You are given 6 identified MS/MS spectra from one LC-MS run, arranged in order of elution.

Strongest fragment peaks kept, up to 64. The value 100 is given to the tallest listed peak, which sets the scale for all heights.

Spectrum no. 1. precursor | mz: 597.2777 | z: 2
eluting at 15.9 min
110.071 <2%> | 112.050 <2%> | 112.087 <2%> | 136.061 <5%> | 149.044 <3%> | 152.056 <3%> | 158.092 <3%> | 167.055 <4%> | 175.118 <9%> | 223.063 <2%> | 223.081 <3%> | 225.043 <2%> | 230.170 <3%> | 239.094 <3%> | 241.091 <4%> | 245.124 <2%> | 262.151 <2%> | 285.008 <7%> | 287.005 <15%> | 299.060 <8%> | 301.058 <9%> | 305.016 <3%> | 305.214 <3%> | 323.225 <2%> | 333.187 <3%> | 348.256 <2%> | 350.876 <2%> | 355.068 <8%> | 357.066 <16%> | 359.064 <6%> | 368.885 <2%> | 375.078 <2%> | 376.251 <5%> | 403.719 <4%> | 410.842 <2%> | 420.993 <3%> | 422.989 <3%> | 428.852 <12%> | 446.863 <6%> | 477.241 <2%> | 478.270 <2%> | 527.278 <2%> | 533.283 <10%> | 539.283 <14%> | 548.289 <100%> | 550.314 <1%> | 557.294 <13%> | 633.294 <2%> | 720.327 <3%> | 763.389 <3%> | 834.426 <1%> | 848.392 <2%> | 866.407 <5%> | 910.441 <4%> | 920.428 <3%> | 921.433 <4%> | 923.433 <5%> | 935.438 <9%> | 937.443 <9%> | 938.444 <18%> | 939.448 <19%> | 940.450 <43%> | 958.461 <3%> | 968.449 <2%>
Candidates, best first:
- [+304.2071]-ASSS[+79.9663]GSASR	very likely
- [+304.2071]-ASS[+79.9663]SGSASR	long shot
- [+304.2071]-ASSSGS[+79.9663]ASR	long shot
The site of the modification is ambiguous.
Modified residues: a TMTpro tag on the N-terminus and phosphorylation on S4
Calculated mass: 1192.5410 Da
Fragment assignments (best match):
m/z 112.09: imm(R-NH3)
m/z 158.09: y1-NH3+
m/z 175.12: y1+
m/z 245.12: y2-NH3+
m/z 262.15: y2+
m/z 305.21: intact tag
m/z 333.19: y3+
m/z 348.26: a1+
m/z 376.25: b1+
m/z 477.24: y5+
m/z 548.29: prec-H3PO4++
m/z 550.31: b3+
m/z 633.29: y7-H3PO4+
m/z 720.33: y8-H3PO4+
m/z 763.39: b6-H3PO4+
m/z 834.43: b7-H3PO4+

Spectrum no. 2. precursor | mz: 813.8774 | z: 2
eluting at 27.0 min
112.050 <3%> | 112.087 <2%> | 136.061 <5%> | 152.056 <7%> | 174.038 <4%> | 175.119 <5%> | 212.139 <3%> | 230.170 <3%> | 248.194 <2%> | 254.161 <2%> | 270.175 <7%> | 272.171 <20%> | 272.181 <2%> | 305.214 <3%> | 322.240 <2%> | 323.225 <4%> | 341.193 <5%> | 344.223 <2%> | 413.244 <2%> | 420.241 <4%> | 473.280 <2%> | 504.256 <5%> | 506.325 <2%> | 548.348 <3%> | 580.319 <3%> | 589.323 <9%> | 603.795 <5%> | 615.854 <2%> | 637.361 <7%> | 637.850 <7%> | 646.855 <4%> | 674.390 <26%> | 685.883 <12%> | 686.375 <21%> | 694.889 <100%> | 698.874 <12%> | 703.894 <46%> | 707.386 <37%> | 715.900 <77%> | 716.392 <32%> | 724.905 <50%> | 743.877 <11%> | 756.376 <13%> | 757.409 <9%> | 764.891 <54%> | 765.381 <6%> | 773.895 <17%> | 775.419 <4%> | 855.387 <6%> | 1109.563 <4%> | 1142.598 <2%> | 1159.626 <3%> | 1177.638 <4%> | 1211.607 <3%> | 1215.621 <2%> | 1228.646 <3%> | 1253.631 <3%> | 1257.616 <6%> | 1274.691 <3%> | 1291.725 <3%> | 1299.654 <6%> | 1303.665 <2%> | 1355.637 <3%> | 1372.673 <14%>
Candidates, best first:
- [+304.2071]-SRGS[+79.9663]PRYS[+79.9663]PR	very likely
Modified residues: a TMTpro tag on the N-terminus, phosphorylation on S4 and phosphorylation on S8
Calculated mass: 1625.7401 Da
Fragment assignments:
m/z 112.09: imm(R-NH3)
m/z 175.12: y1+
m/z 254.16: y2-H2O+
m/z 272.17: y2+
m/z 305.21: intact tag
m/z 341.19: y3-H3PO4+
m/z 504.26: y4-H3PO4+
m/z 548.35: b2+
m/z 674.39: b4-H3PO4+
m/z 757.41: y6-H3PO4+
m/z 764.89: prec-H3PO4++
m/z 855.39: y6+
m/z 1257.62: b8-H3PO4+

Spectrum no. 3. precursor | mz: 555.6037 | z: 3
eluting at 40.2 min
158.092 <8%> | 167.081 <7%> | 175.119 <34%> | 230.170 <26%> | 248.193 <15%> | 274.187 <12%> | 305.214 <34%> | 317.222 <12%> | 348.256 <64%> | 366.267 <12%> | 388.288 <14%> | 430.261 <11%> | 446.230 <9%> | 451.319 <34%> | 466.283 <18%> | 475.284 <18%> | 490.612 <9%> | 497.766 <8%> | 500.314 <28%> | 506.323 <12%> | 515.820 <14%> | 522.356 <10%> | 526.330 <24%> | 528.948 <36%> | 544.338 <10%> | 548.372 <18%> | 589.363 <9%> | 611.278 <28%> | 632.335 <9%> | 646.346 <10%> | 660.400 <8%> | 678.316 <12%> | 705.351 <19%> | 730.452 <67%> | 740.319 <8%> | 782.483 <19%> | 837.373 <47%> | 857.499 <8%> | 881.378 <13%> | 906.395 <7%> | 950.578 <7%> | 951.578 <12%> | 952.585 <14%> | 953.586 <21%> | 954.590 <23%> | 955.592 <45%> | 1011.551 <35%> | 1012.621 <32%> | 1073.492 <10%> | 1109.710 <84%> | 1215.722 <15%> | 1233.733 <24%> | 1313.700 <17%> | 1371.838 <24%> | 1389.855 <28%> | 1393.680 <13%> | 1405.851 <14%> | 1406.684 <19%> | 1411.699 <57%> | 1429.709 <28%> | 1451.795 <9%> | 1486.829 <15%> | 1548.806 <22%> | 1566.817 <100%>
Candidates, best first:
- [+304.2071]-RTVS[+79.9663]PEGYSER	very likely
Modified residues: a TMTpro tag on the N-terminus and phosphorylation on S4
Calculated mass: 1663.7892 Da
Fragment assignments:
m/z 158.09: y1-NH3+
m/z 175.12: y1+
m/z 305.21: intact tag
m/z 611.28: y5+
m/z 632.34: b9-H3PO4++
m/z 730.45: b4-H3PO4+
m/z 740.32: y6+
m/z 837.37: y7+
m/z 906.40: y8-H3PO4+

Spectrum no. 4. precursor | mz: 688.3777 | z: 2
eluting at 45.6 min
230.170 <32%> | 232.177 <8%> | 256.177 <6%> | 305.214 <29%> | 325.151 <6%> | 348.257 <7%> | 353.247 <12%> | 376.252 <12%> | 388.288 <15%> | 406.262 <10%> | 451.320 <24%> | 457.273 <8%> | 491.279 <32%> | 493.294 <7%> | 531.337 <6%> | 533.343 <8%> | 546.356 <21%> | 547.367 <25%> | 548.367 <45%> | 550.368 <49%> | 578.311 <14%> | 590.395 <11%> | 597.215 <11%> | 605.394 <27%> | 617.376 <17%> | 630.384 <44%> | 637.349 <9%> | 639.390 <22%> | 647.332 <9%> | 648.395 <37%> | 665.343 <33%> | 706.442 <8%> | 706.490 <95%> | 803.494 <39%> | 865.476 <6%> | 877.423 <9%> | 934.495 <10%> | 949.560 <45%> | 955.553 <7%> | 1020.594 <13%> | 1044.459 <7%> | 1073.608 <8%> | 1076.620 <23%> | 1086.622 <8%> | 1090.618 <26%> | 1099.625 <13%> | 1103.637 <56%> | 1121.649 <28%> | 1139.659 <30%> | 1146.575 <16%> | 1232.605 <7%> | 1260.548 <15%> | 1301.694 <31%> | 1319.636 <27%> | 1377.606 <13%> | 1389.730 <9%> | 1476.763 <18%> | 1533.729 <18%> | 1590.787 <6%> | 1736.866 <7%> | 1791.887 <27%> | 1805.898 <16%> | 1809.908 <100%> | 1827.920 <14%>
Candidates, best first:
- [+304.2071]-TS[+79.9663]PTGPK[+304.2071]	very likely
Modified residues: a TMTpro tag on the N-terminus, phosphorylation on S2 and a TMTpro tag on K7
Calculated mass: 1374.7405 Da
Fragment assignments:
m/z 305.21: intact tag
m/z 406.26: b1+
m/z 451.32: y1+
m/z 605.39: y3+
m/z 639.39: prec-H3PO4++
m/z 706.44: y4+
m/z 803.49: y5+

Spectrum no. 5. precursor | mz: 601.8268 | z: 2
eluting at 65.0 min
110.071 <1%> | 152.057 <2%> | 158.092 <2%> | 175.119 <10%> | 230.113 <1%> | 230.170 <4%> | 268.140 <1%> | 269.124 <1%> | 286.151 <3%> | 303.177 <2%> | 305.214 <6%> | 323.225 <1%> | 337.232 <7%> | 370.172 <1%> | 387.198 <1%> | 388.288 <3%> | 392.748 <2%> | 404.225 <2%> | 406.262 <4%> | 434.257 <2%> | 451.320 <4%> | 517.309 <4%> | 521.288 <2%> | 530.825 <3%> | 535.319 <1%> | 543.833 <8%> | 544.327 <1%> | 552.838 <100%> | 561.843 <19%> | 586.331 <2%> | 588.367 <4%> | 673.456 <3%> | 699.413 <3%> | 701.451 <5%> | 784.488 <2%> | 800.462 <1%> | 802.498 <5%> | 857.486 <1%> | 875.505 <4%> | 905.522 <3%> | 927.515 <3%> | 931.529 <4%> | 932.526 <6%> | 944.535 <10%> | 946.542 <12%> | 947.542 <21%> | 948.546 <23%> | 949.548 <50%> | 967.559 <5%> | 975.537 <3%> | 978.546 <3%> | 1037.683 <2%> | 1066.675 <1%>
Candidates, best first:
- [+304.2071]-TLS[+79.9663]LTQR	near certain
Modified residues: a TMTpro tag on the N-terminus and phosphorylation on S3
Calculated mass: 1201.6392 Da
Fragment assignments:
m/z 158.09: y1-NH3+
m/z 175.12: y1+
m/z 286.15: y2-NH3+
m/z 303.18: y2+
m/z 305.21: intact tag
m/z 387.20: y3-NH3+
m/z 404.23: y3+
m/z 406.26: b1+
m/z 517.31: y4+
m/z 552.84: prec-H3PO4++
m/z 586.33: y5-H3PO4+
m/z 588.37: b3-H3PO4+
m/z 699.41: y6-H3PO4+
m/z 701.45: b4-H3PO4+
m/z 802.50: b5-H3PO4+

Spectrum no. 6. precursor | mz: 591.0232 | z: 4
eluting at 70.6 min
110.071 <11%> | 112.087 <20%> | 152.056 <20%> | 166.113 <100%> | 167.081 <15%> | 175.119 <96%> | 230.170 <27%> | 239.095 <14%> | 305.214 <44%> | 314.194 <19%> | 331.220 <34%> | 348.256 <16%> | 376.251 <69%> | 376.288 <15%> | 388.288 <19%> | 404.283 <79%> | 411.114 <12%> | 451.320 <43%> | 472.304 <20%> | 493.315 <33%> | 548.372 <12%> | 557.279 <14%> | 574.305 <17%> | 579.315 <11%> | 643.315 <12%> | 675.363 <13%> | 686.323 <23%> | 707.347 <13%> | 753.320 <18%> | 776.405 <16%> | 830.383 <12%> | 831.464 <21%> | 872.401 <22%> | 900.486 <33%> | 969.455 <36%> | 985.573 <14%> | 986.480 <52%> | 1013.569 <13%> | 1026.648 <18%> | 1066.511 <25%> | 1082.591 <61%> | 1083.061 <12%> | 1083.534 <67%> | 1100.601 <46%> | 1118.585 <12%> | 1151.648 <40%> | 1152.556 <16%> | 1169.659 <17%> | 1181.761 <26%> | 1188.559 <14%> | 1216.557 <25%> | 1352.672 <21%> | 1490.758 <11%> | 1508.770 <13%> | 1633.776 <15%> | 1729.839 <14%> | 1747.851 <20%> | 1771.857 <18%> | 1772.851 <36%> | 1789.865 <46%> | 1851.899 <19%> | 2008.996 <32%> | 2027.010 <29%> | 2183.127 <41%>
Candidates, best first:
- [+304.2071]-APSDRS[+79.9663]LS[+79.9663]PPWEQDRR	very likely
Modified residues: a TMTpro tag on the N-terminus, phosphorylation on S6 and phosphorylation on S8
Calculated mass: 2360.0636 Da
Fragment assignments:
m/z 112.09: imm(R-NH3)
m/z 166.11: y2++
m/z 175.12: y1+
m/z 305.21: intact tag
m/z 314.19: y2-NH3+
m/z 331.22: y2+
m/z 348.26: a1+
m/z 376.25: b1+
m/z 557.28: y4-NH3+
m/z 574.31: y4+
m/z 675.36: b4+
m/z 686.32: y5-NH3+
m/z 753.32: internal PPWEQD
m/z 831.46: b5+
m/z 872.40: y6-NH3+
m/z 900.49: b6-H3PO4+
m/z 969.46: y7-NH3+
m/z 986.48: y7+
m/z 1013.57: b7-H3PO4+
m/z 1066.51: y8-NH3+
m/z 1083.53: y8+
m/z 1152.56: y9-H3PO4+

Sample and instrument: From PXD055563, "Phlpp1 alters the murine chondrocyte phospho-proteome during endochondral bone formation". The material is from Mus musculus. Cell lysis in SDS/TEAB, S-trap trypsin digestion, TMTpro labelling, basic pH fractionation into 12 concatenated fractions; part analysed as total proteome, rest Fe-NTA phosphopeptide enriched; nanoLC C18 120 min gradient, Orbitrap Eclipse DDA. Experimental condition: material: chondrocytes; extract: phosphopeptide enriched (Fe-NTA); fraction: 09. Digestion of the proteins employed trypsin.